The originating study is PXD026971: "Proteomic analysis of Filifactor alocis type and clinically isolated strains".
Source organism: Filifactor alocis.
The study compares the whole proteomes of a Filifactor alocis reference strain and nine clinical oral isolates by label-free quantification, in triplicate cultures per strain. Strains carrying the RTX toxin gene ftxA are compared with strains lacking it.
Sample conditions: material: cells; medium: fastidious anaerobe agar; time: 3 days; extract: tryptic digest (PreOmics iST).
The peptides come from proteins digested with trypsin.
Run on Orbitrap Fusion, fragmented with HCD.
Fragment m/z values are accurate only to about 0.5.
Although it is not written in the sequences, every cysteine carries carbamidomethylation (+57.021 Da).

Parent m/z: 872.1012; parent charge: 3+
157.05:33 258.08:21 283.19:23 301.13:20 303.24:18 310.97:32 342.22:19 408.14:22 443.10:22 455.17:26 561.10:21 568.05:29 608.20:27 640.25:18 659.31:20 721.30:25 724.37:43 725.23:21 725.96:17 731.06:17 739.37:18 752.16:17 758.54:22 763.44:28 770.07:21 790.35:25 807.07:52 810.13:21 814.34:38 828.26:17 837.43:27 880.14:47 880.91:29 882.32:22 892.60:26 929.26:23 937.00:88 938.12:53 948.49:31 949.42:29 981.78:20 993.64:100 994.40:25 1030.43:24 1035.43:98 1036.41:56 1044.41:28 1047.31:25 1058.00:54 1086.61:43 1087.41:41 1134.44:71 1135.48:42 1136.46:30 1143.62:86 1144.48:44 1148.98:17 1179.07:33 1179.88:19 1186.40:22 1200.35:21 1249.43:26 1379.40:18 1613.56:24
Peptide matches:
  VGTANGEIIFSFEDVSGTMQEVRK (99%)
PTMs: none
Explained intensity: 55%
Bond coverage: 17 of 23
Species: Filifactor alocis
Observed mass: 2613.282 Da
Annotated peaks:
| m/z | ion |
|---|---|
| 157.05 | b2 |
| 258.08 | b3 |
| 301.13 | a4 |
| 303.24 | y2 |
| 443.10 | b5 |
| 568.05 | y10++ |
| 659.31 | y5 |
| 724.37 | b8-H2O |
| 725.23 | b8-H2O 13C |
| 763.44 | y13++ |
| 790.35 | y6 |
| 807.07 | y14++ |
| 837.43 | b9-H2O |
| 880.14 | y15++ |
| 937.00 | y16++ |
| 948.49 | y8 |
| 993.64 | y17++ |
| 1035.43 | y9 |
| 1036.41 | y9 13C |
| 1058.00 | y18++ |
| 1086.61 | y19++ |
| 1134.44 | y10 |
| 1135.48 | y10 13C |
| 1143.62 | y20++ |
| 1179.07 | y21++ |
| 1249.43 | y11 |